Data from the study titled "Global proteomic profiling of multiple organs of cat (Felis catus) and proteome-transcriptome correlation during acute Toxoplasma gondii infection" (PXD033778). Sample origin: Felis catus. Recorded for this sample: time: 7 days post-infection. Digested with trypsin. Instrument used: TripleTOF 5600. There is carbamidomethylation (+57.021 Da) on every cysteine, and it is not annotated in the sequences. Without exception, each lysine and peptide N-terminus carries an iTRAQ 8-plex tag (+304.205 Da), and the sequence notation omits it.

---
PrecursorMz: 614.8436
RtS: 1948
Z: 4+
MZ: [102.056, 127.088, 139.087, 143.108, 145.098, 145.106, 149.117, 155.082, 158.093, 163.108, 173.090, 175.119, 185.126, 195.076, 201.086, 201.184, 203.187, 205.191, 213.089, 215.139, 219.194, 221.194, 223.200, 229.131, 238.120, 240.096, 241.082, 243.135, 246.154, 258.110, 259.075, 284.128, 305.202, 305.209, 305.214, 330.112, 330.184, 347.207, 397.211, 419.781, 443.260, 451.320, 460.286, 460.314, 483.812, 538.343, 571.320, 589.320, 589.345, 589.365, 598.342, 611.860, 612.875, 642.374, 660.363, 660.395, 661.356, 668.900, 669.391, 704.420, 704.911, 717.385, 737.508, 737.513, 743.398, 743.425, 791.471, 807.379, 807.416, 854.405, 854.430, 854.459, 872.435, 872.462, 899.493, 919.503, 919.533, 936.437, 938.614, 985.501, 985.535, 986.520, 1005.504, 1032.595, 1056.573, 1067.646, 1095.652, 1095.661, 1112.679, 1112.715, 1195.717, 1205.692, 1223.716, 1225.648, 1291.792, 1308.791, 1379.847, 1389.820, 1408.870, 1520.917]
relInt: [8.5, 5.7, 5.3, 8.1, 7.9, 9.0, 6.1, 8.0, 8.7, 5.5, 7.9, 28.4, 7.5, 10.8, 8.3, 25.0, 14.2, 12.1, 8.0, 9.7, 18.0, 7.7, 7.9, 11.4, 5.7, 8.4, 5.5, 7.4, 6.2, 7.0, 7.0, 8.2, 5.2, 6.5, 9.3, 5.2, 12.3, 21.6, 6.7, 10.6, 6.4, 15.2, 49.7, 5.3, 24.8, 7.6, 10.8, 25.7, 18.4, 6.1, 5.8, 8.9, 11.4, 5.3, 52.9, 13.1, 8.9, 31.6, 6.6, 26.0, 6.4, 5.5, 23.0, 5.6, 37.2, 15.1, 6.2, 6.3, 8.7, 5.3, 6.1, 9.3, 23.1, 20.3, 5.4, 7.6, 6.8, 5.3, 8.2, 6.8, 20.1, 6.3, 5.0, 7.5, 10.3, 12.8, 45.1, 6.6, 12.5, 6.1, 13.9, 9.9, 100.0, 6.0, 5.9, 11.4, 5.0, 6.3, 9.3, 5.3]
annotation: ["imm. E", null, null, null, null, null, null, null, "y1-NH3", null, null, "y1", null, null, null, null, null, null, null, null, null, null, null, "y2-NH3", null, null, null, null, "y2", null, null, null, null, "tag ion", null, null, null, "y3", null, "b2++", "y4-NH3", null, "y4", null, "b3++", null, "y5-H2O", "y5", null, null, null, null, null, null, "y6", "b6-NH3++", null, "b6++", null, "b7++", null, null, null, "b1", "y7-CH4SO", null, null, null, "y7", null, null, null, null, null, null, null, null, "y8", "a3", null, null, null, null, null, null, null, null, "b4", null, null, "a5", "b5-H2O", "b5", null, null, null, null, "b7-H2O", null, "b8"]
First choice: KTQEQLALEM(ox)AELTAR
Confidence: very high
Chemical formula: C91[13C]14H182N28[15N]2O34S; Monoisotopic mass: 2455.3566 Da; Precursor error: -4.6 ppm; Matched intensity: 44%; Bond coverage: 15 of 15; Protein: FERM domain-containing protein (MSN, A0ABI7X2K5); Position in protein: 488-503; Measured neutral mass: 2455.345 Da; Order not shown by the fragments: none